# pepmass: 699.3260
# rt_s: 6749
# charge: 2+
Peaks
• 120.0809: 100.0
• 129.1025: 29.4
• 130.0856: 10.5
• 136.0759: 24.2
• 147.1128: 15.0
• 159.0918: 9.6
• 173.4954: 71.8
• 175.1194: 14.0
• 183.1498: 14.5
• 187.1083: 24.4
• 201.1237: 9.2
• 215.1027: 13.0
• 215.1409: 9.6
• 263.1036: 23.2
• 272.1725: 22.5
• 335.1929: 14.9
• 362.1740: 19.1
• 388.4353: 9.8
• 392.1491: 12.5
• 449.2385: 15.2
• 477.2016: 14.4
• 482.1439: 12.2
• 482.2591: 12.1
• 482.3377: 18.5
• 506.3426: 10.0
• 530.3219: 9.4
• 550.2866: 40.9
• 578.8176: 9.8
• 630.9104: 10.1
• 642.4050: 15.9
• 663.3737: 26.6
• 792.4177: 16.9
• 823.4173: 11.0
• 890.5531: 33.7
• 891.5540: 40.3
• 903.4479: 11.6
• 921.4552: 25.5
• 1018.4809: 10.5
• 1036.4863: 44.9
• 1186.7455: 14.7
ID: (+27.99)-SVFDEELTNTSK (very likely, 85%)
Modified residues: formylation on the N-terminus | Chemical formula: C59H92N14O25 | Explained intensity: 56% | Bonds covered: 9 of 11 | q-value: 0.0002 | From protein: Probable ATP-dependent RNA helicase DDX27 (DDX27, Q96GQ7) | Protein positions: 715-726 | Species: Homo sapiens | Stretches of unproven order: S1-V2, T10-S11
Fragment annotation: imm. F = 120.08; y9 = 1036.49; y5 = 550.29; y1-18 = 129.10; y6 = 663.37; y8 = 921.46; a2 = 187.11; internal-FD = 263.10; b3 = 362.17; y7 = 792.42; y4 = 449.24; y1 = 147.11; y3 = 335.19; b4 = 477.20; b2 = 215.10; internal-FDE = 392.15; y8-18 = 903.45; y1-17 = 130.09; y9-18 = 1018.48; internal-LT = 215.14

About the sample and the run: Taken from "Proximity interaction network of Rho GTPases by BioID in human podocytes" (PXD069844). Organism: Homo sapiens. Experimental condition: material: immortalized podocytes, streptavidin pulldown; treatment: BioID bait Cdc42; genotype: wild type. Protein digestion was performed with trypsin. The experiment used Orbitrap Fusion as its mass spectrometer.